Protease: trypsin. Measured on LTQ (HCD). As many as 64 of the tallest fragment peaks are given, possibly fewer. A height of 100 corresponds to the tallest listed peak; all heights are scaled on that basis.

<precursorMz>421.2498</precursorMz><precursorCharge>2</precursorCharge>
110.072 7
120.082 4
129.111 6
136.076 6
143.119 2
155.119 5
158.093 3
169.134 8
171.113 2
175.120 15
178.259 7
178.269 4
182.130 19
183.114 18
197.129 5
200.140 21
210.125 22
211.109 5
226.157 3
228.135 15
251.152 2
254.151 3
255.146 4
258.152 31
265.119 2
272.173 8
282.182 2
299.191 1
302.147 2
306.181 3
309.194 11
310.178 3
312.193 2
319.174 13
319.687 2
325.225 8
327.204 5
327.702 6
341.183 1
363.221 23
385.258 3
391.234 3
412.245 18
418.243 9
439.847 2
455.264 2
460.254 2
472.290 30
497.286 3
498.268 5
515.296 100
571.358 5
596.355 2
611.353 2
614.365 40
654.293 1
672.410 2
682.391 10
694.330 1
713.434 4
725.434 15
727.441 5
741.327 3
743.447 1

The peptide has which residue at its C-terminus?
Residue: arginine (R).

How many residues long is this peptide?
8 amino acid residues.

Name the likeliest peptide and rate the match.
QVVPVGSR
Confidence: 99%

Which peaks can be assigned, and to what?
y1-NH3: 158.093
int(VP-CO): 169.134
y1: 175.120
int(VP): 197.129
a2: 200.140
b2-H2O: 210.125
b2-NH3: 211.109
b2: 228.135
int(PVG): 254.151
y5++: 258.152
y3-NH3: 302.147
b3-H2O: 309.194
b3-NH3: 310.178
y3: 319.174
b3: 327.204
int(PVGS): 341.183
precursor-H2O++: 412.245
y4: 418.243
y5-H2O: 497.286
y5-NH3: 498.268
y5: 515.296
y6-H2O: 596.355
y6: 614.365
y7: 713.434
Probable second peptide in the scan: VATVSLPR, 2+, precursor 421.76. Ions: b2 171.113, y2 272.173, y3 385.258, y4 472.290, y5 571.358, y6 672.410, y7 743.447